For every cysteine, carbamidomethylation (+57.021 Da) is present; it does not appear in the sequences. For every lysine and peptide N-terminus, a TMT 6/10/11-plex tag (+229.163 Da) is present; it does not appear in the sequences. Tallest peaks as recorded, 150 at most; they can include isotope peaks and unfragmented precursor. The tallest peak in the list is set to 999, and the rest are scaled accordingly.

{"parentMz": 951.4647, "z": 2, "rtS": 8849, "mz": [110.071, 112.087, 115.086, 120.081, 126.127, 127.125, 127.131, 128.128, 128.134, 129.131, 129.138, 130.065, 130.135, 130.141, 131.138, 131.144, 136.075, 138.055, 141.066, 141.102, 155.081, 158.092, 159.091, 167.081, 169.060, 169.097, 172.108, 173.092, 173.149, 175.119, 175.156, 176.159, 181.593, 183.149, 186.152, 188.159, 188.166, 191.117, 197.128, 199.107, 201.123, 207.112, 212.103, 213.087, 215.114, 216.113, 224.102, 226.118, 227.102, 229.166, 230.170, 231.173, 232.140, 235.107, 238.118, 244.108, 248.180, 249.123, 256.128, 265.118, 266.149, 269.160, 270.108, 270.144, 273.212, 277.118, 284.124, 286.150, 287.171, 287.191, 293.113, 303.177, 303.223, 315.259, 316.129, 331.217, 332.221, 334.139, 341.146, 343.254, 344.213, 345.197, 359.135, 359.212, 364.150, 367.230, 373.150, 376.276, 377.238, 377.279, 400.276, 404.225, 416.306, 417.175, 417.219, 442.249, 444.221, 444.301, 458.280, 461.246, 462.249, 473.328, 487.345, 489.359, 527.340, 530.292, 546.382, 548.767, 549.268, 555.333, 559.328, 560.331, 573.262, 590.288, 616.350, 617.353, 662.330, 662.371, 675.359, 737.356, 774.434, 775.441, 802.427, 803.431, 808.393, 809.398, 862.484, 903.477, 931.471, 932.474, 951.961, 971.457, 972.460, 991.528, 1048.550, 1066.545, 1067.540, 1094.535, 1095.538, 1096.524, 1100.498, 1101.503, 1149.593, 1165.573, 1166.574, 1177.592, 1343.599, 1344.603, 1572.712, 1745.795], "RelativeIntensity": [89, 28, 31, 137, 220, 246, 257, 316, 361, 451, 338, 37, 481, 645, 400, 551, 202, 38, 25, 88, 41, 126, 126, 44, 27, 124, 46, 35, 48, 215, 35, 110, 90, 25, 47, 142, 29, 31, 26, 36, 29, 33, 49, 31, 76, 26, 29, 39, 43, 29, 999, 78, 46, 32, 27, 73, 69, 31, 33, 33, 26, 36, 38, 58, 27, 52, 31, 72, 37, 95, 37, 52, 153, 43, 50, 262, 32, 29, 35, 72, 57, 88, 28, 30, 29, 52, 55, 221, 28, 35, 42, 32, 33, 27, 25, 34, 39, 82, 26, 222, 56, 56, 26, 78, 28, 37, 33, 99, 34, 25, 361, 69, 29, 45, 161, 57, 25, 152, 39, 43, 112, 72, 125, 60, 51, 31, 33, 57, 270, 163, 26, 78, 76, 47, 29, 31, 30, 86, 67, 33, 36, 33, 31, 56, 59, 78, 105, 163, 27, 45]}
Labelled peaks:
y1	175.119
y2	232.140
y3	303.177
y4	404.225
y5	461.246
y6	590.288
y7	737.356
y8	808.393
y9	971.457
y10	1100.498
y12	1343.599
b1	331.217
b2	444.301
b3	559.328
b4	616.350
b5	802.427
b6	931.471
b7	1094.535
b8	1165.573
y1-17	158.092
y2-17	215.114
y3-17	286.150
y5-17	444.221
y6-17	573.262
a1	303.223
a2	416.306
a5	774.434
a6	903.477
a7	1066.545
internal FEG-18	316.129
internal FEG	334.139
internal DGW	359.135
internal EYA	364.150
internal GWE	373.150
Imm-R-17	112.087
Imm-F	120.081
Imm-Y	136.075
Imm-W	159.091
intact tag	230.170
reporter	126.127
reporter	127.125
reporter	127.131
reporter	128.128
reporter	128.134
reporter	129.131
reporter	129.138
reporter	130.135
reporter	130.141
reporter	131.138
reporter	131.144
intact tag isotope	231.173
b1 isotope	332.221
y5 isotope	462.249
b3 isotope	560.331
b4 isotope	617.353
a5 isotope	775.441
b5 isotope	803.431
y8 isotope	809.398
b6 isotope	932.474
y9 isotope	972.460
a7 isotope	1067.540
b7 isotope	1095.538
y10 isotope	1101.503
b8 isotope	1166.574
y12 isotope	1344.603
Matches: {"TLDGWEYAFEGTAGR": 0.99}
Modified residues: only the fixed ones | Molecular formula: C83[13C]4H125N20[15N]O27 | Calculated monoisotopic mass: 1900.9158 Da | Matched intensity: 71% | Cleavages seen: 14 of 14 | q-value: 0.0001 | Protein: Transmembrane 4 L six family member 18 (TM4SF18, A0A8D0RCV2) | Order taken from the database: none

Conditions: The sample was prepared from Sus scrofa domesticus. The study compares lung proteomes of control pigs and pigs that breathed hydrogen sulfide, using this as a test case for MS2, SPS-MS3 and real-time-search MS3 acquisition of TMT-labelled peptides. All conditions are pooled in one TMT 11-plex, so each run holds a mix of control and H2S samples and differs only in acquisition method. Cleavage enzyme: trypsin. Fragmentation: HCD; instrument: Orbitrap Fusion Lumos.